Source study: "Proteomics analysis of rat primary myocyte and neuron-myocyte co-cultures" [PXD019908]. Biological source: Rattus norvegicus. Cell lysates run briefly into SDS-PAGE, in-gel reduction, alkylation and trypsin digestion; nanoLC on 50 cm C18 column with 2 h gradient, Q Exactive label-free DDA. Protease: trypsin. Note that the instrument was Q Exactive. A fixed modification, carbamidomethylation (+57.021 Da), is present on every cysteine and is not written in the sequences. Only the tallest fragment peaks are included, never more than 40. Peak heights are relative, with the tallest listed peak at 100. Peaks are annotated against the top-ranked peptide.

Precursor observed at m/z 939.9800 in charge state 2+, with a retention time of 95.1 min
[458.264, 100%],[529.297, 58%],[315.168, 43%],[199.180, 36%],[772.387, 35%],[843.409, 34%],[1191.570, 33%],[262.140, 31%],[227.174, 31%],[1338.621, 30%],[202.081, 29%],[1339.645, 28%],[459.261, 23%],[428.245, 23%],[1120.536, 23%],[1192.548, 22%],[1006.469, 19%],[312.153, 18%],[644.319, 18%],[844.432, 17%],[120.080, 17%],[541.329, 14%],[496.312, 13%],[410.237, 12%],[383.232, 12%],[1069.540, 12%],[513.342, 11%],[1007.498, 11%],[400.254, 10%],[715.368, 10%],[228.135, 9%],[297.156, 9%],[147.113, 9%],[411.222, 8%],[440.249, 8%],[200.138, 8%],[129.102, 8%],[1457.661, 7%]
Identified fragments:
- y1+, 147.113
- y2+, 262.140
- y4+, 458.264
- y5+, 529.297
- y6+, 644.319
- y7+, 715.368
- y8+, 772.387
- y9+, 843.409
- y10+, 1006.469
- y11+, 1120.536
- y12+, 1191.570
- y13+, 1338.621
- b2+, 227.174
- b4+, 428.245
- b5+, 541.329
- y1-H2O+, 129.102
- y4-H2O+, 440.249
- b4-H2O+, 410.237
- b4-NH3+, 411.222
- a2+, 199.180
- a4+, 400.254
- a5+, 513.342
- internal NL-CO, 200.138
- internal SN, 202.081
- internal NL, 228.135
- internal LSN-H2O, 297.156
- internal PVD, 312.153
- internal LSN, 315.168
- imm F, 120.080
Proposed sequence: LLSNLFANYAGADAPVDK
Estimated confidence: high, 99%
Mods: none
Elemental formula: C85H131N21O27
Mass error: -3.7 ppm
Explained intensity: 83%
Backbone bonds with an ion: 14 of 17
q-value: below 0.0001
Taxon: Rattus norvegicus
Observed mass: 1877.945 Da
Stretches of unproven order: S3-N4, P15-V16